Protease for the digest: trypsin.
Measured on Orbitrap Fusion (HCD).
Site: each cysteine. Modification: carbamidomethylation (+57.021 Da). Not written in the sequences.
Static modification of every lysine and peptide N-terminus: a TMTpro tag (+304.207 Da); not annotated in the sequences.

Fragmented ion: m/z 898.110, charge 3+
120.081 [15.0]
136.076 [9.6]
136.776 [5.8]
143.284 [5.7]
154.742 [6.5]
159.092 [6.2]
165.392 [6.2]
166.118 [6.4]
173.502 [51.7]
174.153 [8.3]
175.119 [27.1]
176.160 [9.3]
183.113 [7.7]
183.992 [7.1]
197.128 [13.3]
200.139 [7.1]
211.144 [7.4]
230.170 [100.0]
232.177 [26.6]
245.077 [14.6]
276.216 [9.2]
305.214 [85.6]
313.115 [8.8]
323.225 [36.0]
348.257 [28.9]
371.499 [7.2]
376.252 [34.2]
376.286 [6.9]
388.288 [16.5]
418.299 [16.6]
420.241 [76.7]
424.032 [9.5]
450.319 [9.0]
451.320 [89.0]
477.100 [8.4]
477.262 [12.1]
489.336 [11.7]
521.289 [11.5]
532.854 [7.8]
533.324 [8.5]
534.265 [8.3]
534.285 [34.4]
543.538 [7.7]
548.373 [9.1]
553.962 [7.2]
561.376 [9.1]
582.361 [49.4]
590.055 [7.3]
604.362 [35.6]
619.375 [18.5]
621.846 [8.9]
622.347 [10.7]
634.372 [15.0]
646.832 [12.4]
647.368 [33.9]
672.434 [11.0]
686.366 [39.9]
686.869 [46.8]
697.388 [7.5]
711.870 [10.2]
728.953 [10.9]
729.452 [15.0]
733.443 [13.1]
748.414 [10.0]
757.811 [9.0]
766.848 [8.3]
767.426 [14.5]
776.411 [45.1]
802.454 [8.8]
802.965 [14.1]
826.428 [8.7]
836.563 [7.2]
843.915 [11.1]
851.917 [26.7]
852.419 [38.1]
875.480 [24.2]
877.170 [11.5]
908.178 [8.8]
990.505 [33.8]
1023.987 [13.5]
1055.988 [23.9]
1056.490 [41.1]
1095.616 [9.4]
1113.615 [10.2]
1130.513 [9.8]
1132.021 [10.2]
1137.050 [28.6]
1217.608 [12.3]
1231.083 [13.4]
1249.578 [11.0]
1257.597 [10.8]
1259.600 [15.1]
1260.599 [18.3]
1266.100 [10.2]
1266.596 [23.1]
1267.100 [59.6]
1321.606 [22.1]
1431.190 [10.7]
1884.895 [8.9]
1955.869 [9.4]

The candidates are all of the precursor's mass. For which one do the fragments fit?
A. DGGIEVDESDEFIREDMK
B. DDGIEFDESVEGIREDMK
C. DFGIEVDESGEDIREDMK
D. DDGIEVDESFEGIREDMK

A

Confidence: very high
Fragment assignments: imm(F) 120.081 | whole tag 305.214 | b1 420.241 | y1 451.320 | b2 477.262 | b3 534.285 | y2 582.361 | a4 619.375 | y7++ 621.846 | y7++ isotope 622.347 | b4 647.368 | y8++ 686.366 | y8++ isotope 686.869 | y3 697.388 | a5 748.414 | b5 776.411 | y4 826.428 | y11++ 851.917 | y11++ isotope 852.419 | b6 875.480 | b7 990.505 | b16++ 1055.988 | b16++ isotope 1056.490 | y6 1095.616 | y17++ 1137.050 | b10 1321.606